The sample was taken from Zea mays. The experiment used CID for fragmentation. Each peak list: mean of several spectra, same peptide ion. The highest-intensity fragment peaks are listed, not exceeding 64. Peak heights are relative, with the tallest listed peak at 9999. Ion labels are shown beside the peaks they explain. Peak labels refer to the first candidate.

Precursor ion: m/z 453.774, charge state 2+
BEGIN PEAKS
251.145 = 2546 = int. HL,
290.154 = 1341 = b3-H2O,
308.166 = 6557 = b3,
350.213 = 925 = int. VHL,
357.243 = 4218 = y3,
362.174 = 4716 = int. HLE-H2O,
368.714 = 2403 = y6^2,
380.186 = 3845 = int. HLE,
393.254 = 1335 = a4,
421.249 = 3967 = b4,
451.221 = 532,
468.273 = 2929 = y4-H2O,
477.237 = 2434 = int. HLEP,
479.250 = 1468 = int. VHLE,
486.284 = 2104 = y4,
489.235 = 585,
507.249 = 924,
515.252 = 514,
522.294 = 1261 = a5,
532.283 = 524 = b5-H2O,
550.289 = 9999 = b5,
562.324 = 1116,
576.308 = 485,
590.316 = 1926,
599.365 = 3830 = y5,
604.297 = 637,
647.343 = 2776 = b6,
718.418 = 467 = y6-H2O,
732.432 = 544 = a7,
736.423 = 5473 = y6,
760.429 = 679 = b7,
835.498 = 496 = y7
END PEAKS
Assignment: AVHLEPIK (firm)
Modifications: none | Monoisotopic mass: 905.5335 Da | Bond coverage: 7 of 7